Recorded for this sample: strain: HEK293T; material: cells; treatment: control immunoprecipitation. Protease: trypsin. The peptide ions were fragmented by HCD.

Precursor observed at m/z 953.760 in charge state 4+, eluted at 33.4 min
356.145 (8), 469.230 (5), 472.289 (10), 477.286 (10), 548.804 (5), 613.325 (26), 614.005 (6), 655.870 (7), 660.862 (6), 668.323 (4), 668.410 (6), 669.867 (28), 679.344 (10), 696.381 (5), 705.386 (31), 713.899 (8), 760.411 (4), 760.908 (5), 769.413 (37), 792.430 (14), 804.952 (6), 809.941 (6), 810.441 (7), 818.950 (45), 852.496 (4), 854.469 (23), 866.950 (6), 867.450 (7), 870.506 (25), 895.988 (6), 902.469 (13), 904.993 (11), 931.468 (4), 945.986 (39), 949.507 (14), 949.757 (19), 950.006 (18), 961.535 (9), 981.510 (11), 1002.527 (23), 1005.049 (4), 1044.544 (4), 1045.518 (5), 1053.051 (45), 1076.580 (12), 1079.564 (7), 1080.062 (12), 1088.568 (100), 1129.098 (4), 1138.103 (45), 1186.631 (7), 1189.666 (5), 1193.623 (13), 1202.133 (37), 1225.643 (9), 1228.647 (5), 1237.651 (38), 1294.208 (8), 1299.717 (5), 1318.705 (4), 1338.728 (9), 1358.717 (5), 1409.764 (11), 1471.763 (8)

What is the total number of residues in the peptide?
36 residues in total.

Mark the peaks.
356.145 = int PEE, 469.230 = int PEEI, 472.289 = b(4), 477.286 = y(4), 548.804 = b(10)^2, 613.325 = b(11)^2, 660.862 = b(12)-H2O^2, 668.323 = int PEEIAQ, 668.410 = b(6), 669.867 = b(12)^2, 679.344 = y(6), 696.381 = b(13)-H2O^2, 705.386 = b(13)^2, 760.411 = b(14)-H2O^2, 760.908 = b(14)-NH3^2, 769.413 = b(14)^2, 792.430 = y(7), 810.441 = b(15)-NH3^2, 818.950 = b(15)^2, 852.496 = b(8)-H2O, 854.469 = b(16)^2, 866.950 = y(16)^2, 867.450 = y(16)^2 13C, 870.506 = b(8), 895.988 = b(17)-H2O^2, 902.469 = y(17)^2, 904.993 = b(17)^2, 945.986 = y(18)^2, 949.507 = precursor-NH3^4, 949.757 = precursor-NH3^4 13C, 950.006 = precursor-NH3^4 13C2, 961.535 = b(18)^2, 981.510 = y(28)^3, 1002.527 = y(19)^2, 1005.049 = b(19)^2, 1044.544 = y(20)-NH3^2, 1053.051 = y(20)^2, 1076.580 = y(10), 1080.062 = y(21)-NH3^2, 1088.568 = y(21)^2, 1129.098 = y(22)-H2O^2, 1138.103 = y(22)^2, 1189.666 = y(11), 1193.623 = y(23)-NH3^2, 1202.133 = y(23)^2, 1225.643 = b(11), 1228.647 = y(35)^3, 1237.651 = y(24)^2, 1318.705 = y(12), 1338.728 = b(12), 1358.717 = y(26)^2, 1409.764 = b(13), 1471.763 = y(28)^2

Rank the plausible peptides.
KQSKPVTTPEEIAQVATISANGDKEIGNIISDAMKK (99%)

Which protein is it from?
60 kDa heat shock protein, mitochondrial (HSPD1, P10809), residues 157 to 192.